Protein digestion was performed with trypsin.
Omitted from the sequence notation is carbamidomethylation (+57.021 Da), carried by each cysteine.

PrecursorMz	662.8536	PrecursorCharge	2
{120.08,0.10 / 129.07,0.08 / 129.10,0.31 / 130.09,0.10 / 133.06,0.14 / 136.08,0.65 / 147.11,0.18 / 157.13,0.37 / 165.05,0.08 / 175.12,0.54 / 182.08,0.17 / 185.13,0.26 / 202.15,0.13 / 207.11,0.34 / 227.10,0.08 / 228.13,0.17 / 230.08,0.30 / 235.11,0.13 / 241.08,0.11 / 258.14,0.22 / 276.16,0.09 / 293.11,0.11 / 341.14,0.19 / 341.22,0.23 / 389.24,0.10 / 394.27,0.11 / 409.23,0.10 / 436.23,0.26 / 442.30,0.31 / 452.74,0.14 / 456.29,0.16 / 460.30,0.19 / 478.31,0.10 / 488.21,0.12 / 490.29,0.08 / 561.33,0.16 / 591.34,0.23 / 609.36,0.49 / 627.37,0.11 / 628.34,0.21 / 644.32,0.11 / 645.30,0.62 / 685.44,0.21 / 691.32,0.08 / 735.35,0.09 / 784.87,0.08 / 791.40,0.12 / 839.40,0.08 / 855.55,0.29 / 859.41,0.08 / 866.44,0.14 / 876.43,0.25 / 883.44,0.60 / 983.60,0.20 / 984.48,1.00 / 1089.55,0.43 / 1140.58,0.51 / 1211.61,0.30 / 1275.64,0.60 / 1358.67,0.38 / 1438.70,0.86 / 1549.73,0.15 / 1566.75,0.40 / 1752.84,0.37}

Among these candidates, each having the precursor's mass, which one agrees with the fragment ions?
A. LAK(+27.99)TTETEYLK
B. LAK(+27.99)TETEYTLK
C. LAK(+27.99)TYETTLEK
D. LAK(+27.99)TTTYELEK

LAK(+27.99)TYETTLEK, choice C. Counting the matched b and y ions gives 7 for A, 7 for B, 11 for C and 9 for D.

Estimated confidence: 90%
Peaks accounted for: 147.11: y1+ +K, 276.16: y2+ +E, 389.24: y3+ +L, 490.29: y4+ +T, 591.34: y5+ +T, 883.44: y7+ +YE, 984.48: y8+ +T, 1140.58: y9+ +K(+27.99), 1211.61: y10+ +A, 185.13: b2+ +LA, 341.22: b3+ +K(+27.99), 129.10: y1-H2O+, 130.09: y1-NH3+, 258.14: y2-H2O+, 157.13: a2+, 136.08: imm. Y